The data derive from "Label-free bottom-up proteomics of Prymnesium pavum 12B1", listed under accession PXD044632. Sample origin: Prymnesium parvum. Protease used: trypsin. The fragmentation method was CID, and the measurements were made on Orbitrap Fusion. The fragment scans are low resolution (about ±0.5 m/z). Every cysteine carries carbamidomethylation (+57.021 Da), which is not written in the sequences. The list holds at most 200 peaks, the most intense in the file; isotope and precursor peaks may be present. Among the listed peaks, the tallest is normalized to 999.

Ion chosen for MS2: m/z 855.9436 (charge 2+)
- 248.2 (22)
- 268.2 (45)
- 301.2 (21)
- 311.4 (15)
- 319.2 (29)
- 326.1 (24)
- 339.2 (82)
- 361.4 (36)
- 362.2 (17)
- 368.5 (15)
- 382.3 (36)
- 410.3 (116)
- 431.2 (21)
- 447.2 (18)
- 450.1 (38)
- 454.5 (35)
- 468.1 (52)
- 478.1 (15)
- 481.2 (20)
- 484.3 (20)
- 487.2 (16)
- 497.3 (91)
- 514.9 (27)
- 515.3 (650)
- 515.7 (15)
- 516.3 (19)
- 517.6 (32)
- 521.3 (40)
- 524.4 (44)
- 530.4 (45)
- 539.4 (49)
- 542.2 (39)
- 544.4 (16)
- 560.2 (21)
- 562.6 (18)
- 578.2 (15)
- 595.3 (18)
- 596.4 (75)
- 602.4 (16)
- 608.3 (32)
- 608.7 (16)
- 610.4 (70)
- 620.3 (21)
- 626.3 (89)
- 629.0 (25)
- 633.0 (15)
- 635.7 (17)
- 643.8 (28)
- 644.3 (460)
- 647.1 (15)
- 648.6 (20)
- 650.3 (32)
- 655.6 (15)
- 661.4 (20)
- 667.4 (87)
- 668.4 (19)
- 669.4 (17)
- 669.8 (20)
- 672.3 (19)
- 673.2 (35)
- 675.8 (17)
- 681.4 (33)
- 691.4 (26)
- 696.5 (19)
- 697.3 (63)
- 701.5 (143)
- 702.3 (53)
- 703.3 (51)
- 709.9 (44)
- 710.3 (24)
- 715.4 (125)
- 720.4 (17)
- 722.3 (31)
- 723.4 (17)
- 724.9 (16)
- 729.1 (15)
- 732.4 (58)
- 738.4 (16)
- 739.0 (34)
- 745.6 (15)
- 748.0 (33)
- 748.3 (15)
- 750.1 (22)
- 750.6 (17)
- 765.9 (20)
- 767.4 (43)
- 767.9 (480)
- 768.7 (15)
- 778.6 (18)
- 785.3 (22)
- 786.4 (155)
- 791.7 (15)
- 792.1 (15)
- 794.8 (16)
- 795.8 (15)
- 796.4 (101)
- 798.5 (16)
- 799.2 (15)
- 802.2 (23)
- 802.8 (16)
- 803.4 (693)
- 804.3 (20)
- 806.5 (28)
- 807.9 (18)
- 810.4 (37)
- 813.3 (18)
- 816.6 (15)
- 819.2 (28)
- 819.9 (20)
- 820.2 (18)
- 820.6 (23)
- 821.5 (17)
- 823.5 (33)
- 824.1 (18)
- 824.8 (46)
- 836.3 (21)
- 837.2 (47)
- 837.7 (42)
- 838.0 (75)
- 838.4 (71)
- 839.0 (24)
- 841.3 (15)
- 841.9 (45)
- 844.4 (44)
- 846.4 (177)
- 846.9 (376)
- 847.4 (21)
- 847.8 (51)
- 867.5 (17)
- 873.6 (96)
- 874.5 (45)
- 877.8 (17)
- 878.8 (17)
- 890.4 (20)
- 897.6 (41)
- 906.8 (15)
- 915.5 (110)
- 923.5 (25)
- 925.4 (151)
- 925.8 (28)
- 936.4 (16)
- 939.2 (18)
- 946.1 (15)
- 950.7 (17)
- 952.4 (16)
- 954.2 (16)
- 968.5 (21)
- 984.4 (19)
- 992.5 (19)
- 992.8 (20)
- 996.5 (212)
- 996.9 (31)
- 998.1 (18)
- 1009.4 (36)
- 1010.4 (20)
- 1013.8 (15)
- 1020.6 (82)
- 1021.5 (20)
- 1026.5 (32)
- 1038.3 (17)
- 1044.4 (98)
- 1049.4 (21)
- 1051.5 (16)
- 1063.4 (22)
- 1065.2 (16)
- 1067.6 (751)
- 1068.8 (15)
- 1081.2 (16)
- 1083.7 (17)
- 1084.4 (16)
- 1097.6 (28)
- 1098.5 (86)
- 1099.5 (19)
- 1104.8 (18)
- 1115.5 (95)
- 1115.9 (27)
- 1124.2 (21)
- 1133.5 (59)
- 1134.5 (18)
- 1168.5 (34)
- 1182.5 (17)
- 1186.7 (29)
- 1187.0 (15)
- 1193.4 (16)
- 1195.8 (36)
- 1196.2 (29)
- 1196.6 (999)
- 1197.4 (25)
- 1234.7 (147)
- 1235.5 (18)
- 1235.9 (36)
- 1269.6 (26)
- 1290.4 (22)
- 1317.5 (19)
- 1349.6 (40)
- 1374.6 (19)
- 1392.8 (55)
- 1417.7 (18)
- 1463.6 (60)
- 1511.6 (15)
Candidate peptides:
1) VLAQLAAEEAAEPVAAAS: very strong
PTMs: none | Formula: C74H123N19O27 | Precursor error: -6.4 ppm | Explained intensity: 43% | Backbone bonds with an ion: 9 of 17 | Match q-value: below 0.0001 | Protein: Glutamate synthase [NADH] (AB1Y20_018047, A0AB34JQM8) | Protein positions: 1534-1551 | Protein's organism: Prymnesium parvum | Observed mass: 1709.873 Da
Assignments: 248.2 (y3+); 301.2 (y4-H2O+); 319.2 (y4+); 497.3 (y6-H2O+ or a5+); 515.3 (y6+); 596.4 (b6+); 626.3 (y7-H2O+); 644.3 (y7+); 667.4 (b7+); 668.4 (b7+ isotope); 715.4 (y8+); 786.4 (y9+); 796.4 (b8+); 846.9 (precursor-H2O++); 915.5 (y10+); 925.4 (b9+); 968.5 (a10+); 996.5 (b10+); 1026.5 (y11-H2O+); 1044.4 (y11+); 1067.6 (b11+); 1115.5 (y12+); 1196.6 (b12+); 1197.4 (b12+ isotope); 1392.8 (b14+)